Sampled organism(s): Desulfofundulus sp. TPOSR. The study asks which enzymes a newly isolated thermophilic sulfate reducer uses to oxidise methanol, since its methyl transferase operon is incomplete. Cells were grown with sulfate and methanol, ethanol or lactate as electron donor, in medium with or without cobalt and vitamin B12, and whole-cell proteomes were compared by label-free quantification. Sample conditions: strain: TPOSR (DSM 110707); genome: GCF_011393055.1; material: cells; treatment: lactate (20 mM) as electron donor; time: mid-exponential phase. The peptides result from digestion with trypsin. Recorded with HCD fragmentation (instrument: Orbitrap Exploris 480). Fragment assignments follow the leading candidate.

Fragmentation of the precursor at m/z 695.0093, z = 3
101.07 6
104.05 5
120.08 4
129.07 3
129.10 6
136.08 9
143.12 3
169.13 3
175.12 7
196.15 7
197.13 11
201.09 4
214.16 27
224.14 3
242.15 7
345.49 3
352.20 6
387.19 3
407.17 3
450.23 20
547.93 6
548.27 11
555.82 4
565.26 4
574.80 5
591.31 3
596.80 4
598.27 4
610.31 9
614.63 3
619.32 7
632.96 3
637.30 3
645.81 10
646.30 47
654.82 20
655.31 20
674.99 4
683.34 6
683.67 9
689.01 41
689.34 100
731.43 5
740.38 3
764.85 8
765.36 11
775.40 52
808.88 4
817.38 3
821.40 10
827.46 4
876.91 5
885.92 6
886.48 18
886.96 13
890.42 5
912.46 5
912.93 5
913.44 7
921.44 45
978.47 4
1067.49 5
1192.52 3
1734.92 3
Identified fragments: y1 +R 175.12, y4 +STS 450.23, y5 +D 565.26, y7 +PL 775.40, y11^2 598.27, y14^2 +GIY 764.85, y15^2 +L 821.40, y16^2 +E 885.92, y17^2 +A 921.44, y17^3 614.63, b2 +QI 242.15, y16-H2O^2 876.91, y17-NH3^2 912.93, b2-H2O 224.14, a1 101.07, a2 214.16, precursor-H2O^3 689.01, precursor-NH3^3 689.34, int(AE) 201.09, immonium Y 136.08, y14^2+i 765.36
Sequence: QIAELGIYPAVDPLDSTSR with a calcium ion in place of two protons (+37.947 Da) (unlocalised) 90%